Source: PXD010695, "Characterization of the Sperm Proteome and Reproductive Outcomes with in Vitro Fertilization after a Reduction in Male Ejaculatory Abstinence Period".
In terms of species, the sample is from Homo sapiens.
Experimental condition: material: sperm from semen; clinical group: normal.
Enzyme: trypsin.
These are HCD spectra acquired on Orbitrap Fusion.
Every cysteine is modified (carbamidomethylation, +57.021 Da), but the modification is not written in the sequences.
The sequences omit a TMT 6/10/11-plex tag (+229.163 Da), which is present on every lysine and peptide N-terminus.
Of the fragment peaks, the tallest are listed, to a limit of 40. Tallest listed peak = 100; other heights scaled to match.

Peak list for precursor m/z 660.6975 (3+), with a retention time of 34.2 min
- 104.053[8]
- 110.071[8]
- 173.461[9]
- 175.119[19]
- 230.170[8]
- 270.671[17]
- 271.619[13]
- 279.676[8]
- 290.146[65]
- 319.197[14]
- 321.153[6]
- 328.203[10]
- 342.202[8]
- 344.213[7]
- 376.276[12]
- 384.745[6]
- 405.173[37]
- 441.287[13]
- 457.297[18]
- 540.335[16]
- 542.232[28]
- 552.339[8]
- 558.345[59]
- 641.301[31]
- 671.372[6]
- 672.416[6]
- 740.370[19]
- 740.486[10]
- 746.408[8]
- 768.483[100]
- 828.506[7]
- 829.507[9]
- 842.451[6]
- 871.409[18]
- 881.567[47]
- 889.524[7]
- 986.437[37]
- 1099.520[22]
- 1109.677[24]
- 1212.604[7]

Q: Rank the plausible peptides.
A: NITPLLLDMVVHN(deam)DR [99%]

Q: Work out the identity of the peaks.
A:
175.119,y1
290.146,y2
405.173,y3
542.232,y4
271.619,y4^2
641.301,y5
321.153,y5^2
740.370,y6
871.409,y7
986.437,y8
1099.520,y9
1212.604,y10
344.213,b1
457.297,b2
558.345,b3
768.483,b5
881.567,b6
1109.677,b8
540.335,b3-18
740.486,a5
342.202,int LLD
552.339,int PLLLD
104.053,imm. M
110.071,imm. H
230.170,cleaved tag

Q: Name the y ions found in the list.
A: y1, y2, y3, y4, y5, y6, y7, y8, y9 and y10.